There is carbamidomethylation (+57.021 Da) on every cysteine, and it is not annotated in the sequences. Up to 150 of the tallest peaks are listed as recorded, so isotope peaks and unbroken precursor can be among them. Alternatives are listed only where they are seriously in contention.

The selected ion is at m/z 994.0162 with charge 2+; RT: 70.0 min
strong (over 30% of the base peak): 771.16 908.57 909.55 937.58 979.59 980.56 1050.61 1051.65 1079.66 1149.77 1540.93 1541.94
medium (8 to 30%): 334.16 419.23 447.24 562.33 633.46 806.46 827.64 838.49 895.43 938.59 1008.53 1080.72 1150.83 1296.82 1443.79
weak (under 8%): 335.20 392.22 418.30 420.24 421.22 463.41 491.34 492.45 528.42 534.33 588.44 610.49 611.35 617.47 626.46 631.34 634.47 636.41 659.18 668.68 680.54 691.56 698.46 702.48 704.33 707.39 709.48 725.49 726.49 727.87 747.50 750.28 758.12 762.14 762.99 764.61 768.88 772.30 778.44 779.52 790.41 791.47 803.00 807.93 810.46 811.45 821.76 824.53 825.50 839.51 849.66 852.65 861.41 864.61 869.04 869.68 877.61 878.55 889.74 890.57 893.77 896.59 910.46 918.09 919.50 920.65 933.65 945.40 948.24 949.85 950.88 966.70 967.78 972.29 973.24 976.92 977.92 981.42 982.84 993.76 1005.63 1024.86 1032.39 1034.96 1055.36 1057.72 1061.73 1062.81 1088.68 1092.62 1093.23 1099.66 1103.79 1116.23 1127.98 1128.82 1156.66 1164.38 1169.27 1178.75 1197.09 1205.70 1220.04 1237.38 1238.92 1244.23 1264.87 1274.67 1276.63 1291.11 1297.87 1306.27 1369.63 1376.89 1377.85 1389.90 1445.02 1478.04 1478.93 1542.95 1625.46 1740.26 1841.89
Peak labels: 611.35 = y5 | 698.46 = y6 | 811.45 = y7 | 908.57 = y8 | 979.59 = y9 | 1050.61 = y10 | 1149.77 = y11 | 1296.82 = y12 | 1443.79 = y13 | 1540.93 = y14 | 771.16 = y14²⁺ | 827.64 = y15²⁺ | 334.16 = b3 | 447.24 = b4 | 691.56 = b6 | 838.49 = b7 | 937.58 = b8 | 1008.53 = b9 | 1079.66 = b10 | 1376.89 = b13 | 890.57 = y8-H2O | 919.50 = b8-H2O | 1061.73 = b10-H2O | 419.23 = a4 | 810.46 = a7 | 839.51 = b7 isotope | 909.55 = y8 isotope | 938.59 = b8 isotope | 980.56 = y9 isotope | 1051.65 = y10 isotope | 1062.81 = b10-H2O isotope | 1080.72 = b10 isotope | 1150.83 = y11 isotope | 1297.87 = y12 isotope | 1377.85 = b13 isotope | 1541.94 = y14 isotope
Best hit: AFDIPFFVAAPLSTFDTK (prob. 99%)
Theoretical neutral mass: 1986.0139 Da; Bond coverage: 11 of 17; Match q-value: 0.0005; From protein: Methylthioribose-1-phosphate isomerase (mtnA, O31662); Species: Bacillus subtilis; Measured neutral mass: 1986.018 Da; Order not shown by the fragments: A1-D3, T14-K18

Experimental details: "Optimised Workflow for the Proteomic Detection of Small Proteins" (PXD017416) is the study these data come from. Sample origin: Bacillus subtilis subsp. subtilis str. 168. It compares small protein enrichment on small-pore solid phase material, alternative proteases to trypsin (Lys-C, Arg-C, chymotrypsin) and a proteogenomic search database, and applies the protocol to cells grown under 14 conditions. Recorded for this sample: strain: 168 trp+; material: cells (intracellular proteins); extract: Lys-C digest; method: LTQ Orbitrap Elite, CID. Digestion: trypsin. Acquired with CID fragmentation. Fragments were measured at unit resolution, so match them within 0.5 m/z.